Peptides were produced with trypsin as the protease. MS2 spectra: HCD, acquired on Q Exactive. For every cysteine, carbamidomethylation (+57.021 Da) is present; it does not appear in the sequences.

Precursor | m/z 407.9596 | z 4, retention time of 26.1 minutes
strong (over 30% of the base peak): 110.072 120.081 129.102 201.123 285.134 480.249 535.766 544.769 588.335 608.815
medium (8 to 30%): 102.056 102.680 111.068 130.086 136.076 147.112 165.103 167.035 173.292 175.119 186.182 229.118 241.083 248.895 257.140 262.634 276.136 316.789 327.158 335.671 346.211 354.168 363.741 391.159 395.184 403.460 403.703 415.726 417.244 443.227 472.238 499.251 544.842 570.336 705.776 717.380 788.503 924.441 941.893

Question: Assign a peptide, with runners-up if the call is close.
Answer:
- HFQKEEQERLER: secure, 99%

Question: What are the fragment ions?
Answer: imm. H (110.072), y7++ (480.249), y8++ (544.769), b2+ (285.134), y9++ (608.815), imm. F (120.081), y8-H2O++ (535.766), y1+ (175.119), y6++ (415.726), b3-H2O+ (395.184), b4-NH3++ (262.634), a2+ (257.140), precursor-NH3++++ (403.703), b5-NH3++ (327.158), int FQ (276.136), precursor-H2O++++ (403.460), imm. E (102.056), b5++ (335.671), y3+ (417.244)

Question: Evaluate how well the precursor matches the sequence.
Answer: Error in ppm: +1.6 (calculated m/z 407.9589).

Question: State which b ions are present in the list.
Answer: b2 and b5.

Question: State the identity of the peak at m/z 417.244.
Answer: That's y3+ at m/z 417.244, in other words the last 3 residues (LER), charge 1+.